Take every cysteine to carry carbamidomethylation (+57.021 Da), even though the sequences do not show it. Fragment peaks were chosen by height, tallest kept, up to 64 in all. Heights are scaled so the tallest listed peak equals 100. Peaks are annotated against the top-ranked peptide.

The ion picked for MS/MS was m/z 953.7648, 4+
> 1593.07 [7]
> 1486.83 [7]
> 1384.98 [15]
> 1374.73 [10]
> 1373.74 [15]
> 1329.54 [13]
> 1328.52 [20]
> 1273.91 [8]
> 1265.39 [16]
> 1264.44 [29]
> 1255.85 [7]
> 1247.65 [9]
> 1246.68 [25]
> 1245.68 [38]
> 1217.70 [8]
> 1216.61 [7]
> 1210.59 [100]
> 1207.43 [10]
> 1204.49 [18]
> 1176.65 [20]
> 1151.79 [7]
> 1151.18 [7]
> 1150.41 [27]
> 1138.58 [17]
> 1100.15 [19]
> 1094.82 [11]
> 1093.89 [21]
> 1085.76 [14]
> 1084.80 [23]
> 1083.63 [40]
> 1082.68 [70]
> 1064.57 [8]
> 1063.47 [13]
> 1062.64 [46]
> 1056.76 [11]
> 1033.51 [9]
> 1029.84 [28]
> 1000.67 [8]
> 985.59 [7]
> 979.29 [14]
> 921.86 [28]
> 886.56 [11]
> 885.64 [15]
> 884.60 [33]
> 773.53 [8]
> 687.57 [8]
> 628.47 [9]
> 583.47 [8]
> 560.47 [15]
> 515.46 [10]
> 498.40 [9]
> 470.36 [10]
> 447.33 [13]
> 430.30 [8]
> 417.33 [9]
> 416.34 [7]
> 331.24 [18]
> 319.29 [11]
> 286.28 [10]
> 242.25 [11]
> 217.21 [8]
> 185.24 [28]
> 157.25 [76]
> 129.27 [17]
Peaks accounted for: y3 (319.29) | y4 (447.33) | y5 (560.47) | y8 (884.60) | y9 (985.59) | y10 (1082.68) | y11 (1245.68) | y12 (1373.74) | y13 (1486.83) | y17++ (921.86) | y18++ (979.29) | y19++ (1029.84) | y20++ (1093.89) | y21++ (1150.41) | y23++ (1264.44) | y24++ (1328.52) | y25++ (1384.98) | y28+++ (1033.51) | y29++ (1593.07) | y29+++ (1062.64) | y30+++ (1100.15) | y32+++ (1176.65) | b2 (185.24) | b3 (286.28) | b5 (515.46) | b6 (628.47) | y1-H2O (129.27) | y4-NH3 (430.30) | b5-NH3 (498.40) | a2 (157.25) | y8 M+1 (885.64) | y10 M+1 (1083.63) | y11 M+1 (1246.68) | y12 M+1 (1374.73)
Proposed sequence: AITDNISSEILKDILQTDGQGLLKYPTPQVIQGDK
Estimated confidence: 0.99
Precursor error: +1.2 ppm
Explained intensity: 64%
Stretches of unproven order: A1-I2, D4-N5, S8-I10, D13-I14, G19-L22, P28-V30, G33-K35

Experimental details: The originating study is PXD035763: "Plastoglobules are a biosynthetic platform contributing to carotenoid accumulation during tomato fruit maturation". Sample origin: Solanum lycopersicum. Digestion: trypsin. Acquisition was done on Orbitrap Exploris 480. Fragment m/z values are accurate only to about 0.5.